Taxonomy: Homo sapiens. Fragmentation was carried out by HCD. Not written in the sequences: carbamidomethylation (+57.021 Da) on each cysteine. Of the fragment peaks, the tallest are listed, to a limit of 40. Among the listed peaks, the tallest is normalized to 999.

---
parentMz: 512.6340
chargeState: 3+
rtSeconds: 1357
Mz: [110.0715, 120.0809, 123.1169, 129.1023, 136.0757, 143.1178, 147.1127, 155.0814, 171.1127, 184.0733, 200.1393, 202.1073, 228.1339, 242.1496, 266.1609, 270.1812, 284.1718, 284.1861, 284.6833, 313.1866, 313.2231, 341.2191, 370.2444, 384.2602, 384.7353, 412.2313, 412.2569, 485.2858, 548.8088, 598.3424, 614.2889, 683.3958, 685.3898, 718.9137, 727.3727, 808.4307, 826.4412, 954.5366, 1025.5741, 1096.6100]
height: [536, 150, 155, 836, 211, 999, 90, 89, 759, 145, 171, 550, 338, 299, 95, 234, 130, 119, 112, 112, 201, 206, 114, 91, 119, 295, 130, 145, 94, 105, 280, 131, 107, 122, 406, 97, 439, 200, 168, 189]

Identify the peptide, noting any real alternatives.
VAGLVAAKVLSDAGHK
Match confidence: 99%

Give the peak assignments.
147.1127 y_1 +K; 284.1718 y_2 +H; 412.2313 y_4 +AG; 614.2889 y_6 +SD; 727.3727 y_7 +L; 826.4412 y_8 +V; 954.5366 y_9 +K; 1025.5741 y_10 +A; 1096.6100 y_11 +A; 548.8088 y_11^2+; 598.3424 y_12^2+ +V; 683.3958 y_14^2+ +GL; 718.9137 y_15^2+ +A; 171.1127 b_2 +VA; 228.1339 b_3 +G; 341.2191 b_4 +L; 129.1023 y_1-H2O; 266.1609 y_2-H2O; 808.4307 y_8-H2O; 143.1178 a_2; 200.1393 a_3; 313.2231 a_4; 242.1496 internal AGL; 270.1812 internal GLV; 370.2444 internal VAAK; 110.0715 imm H

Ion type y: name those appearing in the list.
y1, y2, y4, y6, y7, y8, y9, y10, y11, y12, y14 and y15.